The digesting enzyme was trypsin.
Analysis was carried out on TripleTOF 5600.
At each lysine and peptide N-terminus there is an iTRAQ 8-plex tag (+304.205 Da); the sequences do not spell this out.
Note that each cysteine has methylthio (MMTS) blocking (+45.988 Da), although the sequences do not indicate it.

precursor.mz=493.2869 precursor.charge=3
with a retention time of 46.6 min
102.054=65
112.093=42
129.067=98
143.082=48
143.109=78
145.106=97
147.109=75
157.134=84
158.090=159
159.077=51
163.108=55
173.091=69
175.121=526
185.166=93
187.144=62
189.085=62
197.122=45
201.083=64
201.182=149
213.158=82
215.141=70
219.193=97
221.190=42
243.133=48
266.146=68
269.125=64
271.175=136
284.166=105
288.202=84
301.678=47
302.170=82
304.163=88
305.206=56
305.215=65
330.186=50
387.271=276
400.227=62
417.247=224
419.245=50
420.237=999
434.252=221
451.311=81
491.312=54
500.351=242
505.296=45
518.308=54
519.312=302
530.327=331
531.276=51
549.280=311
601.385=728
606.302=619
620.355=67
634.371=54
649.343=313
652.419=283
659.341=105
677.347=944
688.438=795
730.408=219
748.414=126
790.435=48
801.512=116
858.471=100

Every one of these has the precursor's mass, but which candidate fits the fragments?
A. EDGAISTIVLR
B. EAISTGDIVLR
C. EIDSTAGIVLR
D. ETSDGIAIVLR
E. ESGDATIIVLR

It is A, EDGAISTIVLR.

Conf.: confident
Explained peaks:
- 102.054: immonium E
- 129.067: internal-GA
- 158.090: y1-NH3
- 175.121: y1
- 185.166: internal-IV-CO
- 189.085: internal-ST
- 213.158: internal-IV
- 271.175: y2-NH3
- 288.202: y2
- 302.170: internal-IST
- 387.271: y3
- 434.252: b1
- 500.351: y4
- 531.276: b2-H2O
- 549.280: b2
- 606.302: b3
- 649.343: a4
- 659.341: b4-H2O
- 677.347: b4
- 688.438: y6
- 790.435: b5
- 801.512: y7